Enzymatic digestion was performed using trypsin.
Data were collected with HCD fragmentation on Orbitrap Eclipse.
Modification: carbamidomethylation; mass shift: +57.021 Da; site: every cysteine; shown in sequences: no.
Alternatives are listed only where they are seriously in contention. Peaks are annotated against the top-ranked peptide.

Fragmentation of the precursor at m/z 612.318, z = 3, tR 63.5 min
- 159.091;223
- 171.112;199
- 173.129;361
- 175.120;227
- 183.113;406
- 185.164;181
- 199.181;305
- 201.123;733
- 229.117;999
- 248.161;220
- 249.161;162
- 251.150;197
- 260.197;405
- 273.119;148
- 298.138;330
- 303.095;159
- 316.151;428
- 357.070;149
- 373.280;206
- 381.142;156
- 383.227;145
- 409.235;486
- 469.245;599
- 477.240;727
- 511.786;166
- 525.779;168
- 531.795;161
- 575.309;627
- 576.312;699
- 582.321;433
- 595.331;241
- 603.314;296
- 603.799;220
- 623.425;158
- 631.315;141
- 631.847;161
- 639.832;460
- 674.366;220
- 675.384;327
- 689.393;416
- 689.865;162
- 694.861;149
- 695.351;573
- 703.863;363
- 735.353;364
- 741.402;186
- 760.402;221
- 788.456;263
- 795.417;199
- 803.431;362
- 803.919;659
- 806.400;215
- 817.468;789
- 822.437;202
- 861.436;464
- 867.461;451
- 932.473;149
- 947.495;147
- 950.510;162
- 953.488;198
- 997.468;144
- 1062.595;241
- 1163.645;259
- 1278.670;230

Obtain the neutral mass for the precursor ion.
Subtract 1.00728 from the m/z and multiply the result by 3: 1833.932 Da.

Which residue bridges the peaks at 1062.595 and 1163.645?
Gap of 101.050 observed, consistent with residue mass 101.048 for threonine (T).

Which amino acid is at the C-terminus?
K = lysine.

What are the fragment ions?
201.123 is a2 | 229.117 is b2 | 260.197 is y2 | 298.138 is b3-H2O | 316.151 is b3 | 373.280 is y3 | 531.795 is y9^2+ | 582.321 is y10^2+ | 623.425 is y5 | 631.315 is y11-NH3^2+ | 639.832 is y11^2+ | 694.861 is y12-H2O^2+ | 695.351 is y12-NH3^2+ | 703.863 is y12^2+ | 760.402 is y13^2+ | 795.417 is y14-NH3^2+ | 803.919 is y14^2+ | 861.436 is y15^2+ | 1062.595 is y9 | 1163.645 is y10 | 1278.670 is y11

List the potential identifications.
1) LDSLQDTGMNHHLLLK (prob. 99%)

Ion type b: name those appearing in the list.
b2 and b3.